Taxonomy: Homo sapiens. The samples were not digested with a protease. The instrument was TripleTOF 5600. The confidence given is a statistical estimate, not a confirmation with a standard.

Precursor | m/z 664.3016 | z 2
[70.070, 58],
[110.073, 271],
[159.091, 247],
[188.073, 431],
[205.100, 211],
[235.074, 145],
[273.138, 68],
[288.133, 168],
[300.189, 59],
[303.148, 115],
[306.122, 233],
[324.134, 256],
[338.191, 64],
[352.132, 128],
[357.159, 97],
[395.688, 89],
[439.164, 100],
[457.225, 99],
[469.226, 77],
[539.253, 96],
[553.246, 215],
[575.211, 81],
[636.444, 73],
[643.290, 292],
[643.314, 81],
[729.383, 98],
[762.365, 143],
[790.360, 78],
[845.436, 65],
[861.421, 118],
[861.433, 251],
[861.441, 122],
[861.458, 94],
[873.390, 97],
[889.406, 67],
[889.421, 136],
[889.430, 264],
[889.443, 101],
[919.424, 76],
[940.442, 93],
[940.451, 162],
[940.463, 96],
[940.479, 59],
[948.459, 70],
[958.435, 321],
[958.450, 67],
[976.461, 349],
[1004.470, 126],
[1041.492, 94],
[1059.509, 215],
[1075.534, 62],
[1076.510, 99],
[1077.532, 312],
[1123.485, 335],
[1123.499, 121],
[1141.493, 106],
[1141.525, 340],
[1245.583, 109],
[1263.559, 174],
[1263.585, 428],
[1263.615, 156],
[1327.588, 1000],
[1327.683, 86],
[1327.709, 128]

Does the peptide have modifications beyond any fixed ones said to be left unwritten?
Yes. Modification(s): oxidation on M9.

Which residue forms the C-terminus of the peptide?
W, that is, tryptophan.

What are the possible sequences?
GEHYRFVSM(+15.99)W, probability 99%

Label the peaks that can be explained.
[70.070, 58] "?",
[110.073, 271] "Imm-H",
[159.091, 247] "Imm-W",
[188.073, 431] "?",
[205.100, 211] "y1",
[235.074, 145] "?",
[273.138, 68] "?",
[288.133, 168] "y2-CH4SO",
[300.189, 59] "?",
[303.148, 115] "?",
[306.122, 233] "b3-H2O",
[324.134, 256] "b3",
[338.191, 64] "?",
[352.132, 128] "y2",
[357.159, 97] "?",
[395.688, 89] "b6++",
[439.164, 100] "y3",
[457.225, 99] "?",
[469.226, 77] "?",
[539.253, 96] "?",
[553.246, 215] "b9-H2O++",
[575.211, 81] "?",
[636.444, 73] "?",
[643.290, 292] "b5",
[643.314, 81] "?",
[729.383, 98] "?",
[762.365, 143] "a6",
[790.360, 78] "b6",
[845.436, 65] "?",
[861.421, 118] "?",
[861.433, 251] "a7",
[861.441, 122] "?",
[861.458, 94] "?",
[873.390, 97] "?",
[889.406, 67] "?",
[889.421, 136] "?",
[889.430, 264] "b7",
[889.443, 101] "?",
[919.424, 76] "?",
[940.442, 93] "?",
[940.451, 162] "?",
[940.463, 96] "y7-CH4SO",
[940.479, 59] "?",
[948.459, 70] "?",
[958.435, 321] "?",
[958.450, 67] "b8-H2O",
[976.461, 349] "b8",
[1004.470, 126] "y7",
[1041.492, 94] "?",
[1059.509, 215] "?",
[1075.534, 62] "?",
[1076.510, 99] "?",
[1077.532, 312] "y8-CH4SO",
[1123.485, 335] "?",
[1123.499, 121] "b9",
[1141.493, 106] "?",
[1141.525, 340] "y8",
[1245.583, 109] "?",
[1263.559, 174] "?",
[1263.585, 428] "?",
[1263.615, 156] "?",
[1327.588, 1000] "parent",
[1327.683, 86] "?",
[1327.709, 128] "?"

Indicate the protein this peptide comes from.
Membralin (TMEM259, Q4ZIN3), residues 289 to 298.

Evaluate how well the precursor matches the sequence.
Expected m/z 664.2980; deviation +5.3 ppm.

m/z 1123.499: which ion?
The ion observed at m/z 1123.499 is b9. It represents the first 9 residues (GEHYRFVSM), charge 1+.

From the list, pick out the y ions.
y1, y2, y3, y7 and y8.